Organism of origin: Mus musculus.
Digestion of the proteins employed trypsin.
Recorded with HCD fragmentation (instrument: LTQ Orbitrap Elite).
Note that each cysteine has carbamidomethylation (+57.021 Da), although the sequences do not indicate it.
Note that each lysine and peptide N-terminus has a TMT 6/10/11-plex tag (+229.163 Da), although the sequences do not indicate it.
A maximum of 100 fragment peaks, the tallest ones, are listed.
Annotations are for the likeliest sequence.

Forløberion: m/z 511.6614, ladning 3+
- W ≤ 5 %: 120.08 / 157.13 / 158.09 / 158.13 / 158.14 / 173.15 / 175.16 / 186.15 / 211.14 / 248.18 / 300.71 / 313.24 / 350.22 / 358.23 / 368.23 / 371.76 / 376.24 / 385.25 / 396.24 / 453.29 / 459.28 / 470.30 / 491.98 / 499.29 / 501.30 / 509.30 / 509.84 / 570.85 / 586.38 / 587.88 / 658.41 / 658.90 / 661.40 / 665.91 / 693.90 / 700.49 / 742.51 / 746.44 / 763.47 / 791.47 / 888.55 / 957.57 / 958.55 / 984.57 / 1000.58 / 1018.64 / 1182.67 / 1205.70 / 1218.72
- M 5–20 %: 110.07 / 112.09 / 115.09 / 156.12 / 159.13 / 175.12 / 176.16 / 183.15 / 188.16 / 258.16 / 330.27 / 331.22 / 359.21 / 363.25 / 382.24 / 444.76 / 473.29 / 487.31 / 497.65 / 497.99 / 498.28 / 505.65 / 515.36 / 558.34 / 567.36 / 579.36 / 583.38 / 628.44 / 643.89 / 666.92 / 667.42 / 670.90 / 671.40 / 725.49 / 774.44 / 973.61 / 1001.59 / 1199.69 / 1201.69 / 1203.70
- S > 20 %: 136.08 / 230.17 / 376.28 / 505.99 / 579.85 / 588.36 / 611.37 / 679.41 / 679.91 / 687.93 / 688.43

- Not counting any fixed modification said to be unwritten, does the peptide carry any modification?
  Nope.

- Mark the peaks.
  {"376.28": "y1 +K", "742.51": "y4 +PLR", "371.76": "y4^2+", "453.29": "y5^2+ +Y", "509.84": "y6^2+ +L", "587.88": "y7^2+ +R", "359.21": "b1 +E", "258.16": "b2^2+ +R", "791.47": "b4 +LY", "396.24": "b4^2+", "444.76": "b5^2+ +P", "1001.59": "b6 +L", "501.30": "b6^2+", "579.36": "b7^2+ +R", "628.44": "y3-NH3", "725.49": "y4-NH3", "363.25": "y4-NH3^2+", "888.55": "y5-NH3", "498.28": "b2-NH3", "611.37": "b3-NH3", "774.44": "b4-NH3", "984.57": "b6-NH3", "570.85": "b7-NH3^2+", "331.22": "a1", "763.47": "a4", "973.61": "a6", "505.65": "precursor-H2O^3+", "505.99": "precursor-NH3^3+", "112.09": "R-NH3 immonium", "136.08": "Y immonium", "230.17": "tag ion"}

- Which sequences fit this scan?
  ERLYPLRK - high, 99%

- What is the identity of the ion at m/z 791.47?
  The annotation at m/z 791.47 is b4, which stands for the first 4 residues (ERLY), charge 1+.